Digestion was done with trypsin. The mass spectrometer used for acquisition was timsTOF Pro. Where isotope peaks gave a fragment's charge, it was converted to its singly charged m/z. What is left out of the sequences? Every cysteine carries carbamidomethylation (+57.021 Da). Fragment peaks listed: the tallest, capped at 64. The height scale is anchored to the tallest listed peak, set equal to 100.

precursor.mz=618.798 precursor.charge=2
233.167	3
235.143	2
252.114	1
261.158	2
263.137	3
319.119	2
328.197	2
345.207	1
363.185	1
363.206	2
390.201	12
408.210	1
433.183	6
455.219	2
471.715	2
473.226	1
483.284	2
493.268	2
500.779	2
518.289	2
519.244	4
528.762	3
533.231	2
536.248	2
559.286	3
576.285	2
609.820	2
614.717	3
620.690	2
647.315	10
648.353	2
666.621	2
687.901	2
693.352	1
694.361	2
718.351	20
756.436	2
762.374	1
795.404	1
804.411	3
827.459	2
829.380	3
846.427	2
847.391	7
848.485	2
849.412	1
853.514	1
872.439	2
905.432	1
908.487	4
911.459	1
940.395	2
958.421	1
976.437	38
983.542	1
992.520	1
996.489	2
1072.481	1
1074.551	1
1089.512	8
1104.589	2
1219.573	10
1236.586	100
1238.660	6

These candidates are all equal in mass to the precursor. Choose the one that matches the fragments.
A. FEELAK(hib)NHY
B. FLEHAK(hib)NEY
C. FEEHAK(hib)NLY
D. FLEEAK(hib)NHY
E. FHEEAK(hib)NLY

Candidate D. Matched b and y ions by option: 6 for A, 5 for B, 2 for C, 10 for D and 2 for E.

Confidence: 0.90
Explained peaks:
  433.183 y_3
  647.315 y_4
  718.351 y_5
  847.391 y_6
  976.437 y_7
  1089.512 y_8
  261.158 b_2
  390.201 b_3
  519.244 b_4
  804.411 b_6
  829.380 y_6-H2O
  958.421 y_7-H2O
  1072.481 y_8-NH3
  233.167 a_2
  1236.586 prec